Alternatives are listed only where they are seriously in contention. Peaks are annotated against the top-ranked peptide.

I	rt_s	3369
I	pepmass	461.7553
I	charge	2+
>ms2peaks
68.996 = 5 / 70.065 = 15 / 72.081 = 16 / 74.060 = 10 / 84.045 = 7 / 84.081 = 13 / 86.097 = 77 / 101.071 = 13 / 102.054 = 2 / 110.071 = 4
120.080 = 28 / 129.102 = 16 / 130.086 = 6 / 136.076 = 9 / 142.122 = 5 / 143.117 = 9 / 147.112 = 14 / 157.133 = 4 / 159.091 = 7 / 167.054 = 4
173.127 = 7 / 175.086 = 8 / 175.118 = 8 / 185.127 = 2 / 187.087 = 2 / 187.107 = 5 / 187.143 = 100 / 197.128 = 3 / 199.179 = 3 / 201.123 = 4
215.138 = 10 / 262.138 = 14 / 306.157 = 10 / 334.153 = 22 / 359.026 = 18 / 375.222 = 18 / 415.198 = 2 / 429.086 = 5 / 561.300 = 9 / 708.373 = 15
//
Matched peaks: {"147.112": "y1 +K", "262.138": "y2 +D", "375.222": "y3 +L", "561.300": "y4 +W", "708.373": "y5 +F", "215.138": "b2 +TI", "129.102": "y1-H2O", "130.086": "y1-NH3", "197.128": "b2-H2O", "74.060": "a1", "187.143": "a2", "306.157": "FW-CO internal", "334.153": "FW internal", "415.198": "WLD internal", "84.081": "imm(K-NH3)", "86.097": "imm(L/I)", "120.080": "imm(F)", "159.091": "imm(W)"}
Match: TIFWLDK [confident, 99%]
Elemental formula: C46H67N9O11; Bond coverage: 5 of 6; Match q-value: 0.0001; Residues the ladder does not order: T1-I2

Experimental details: Sample organism: Phaeodactylum tricornutum. Recorded for this sample: material: cells. Cleaved with trypsin. Spectra from Q Exactive Plus.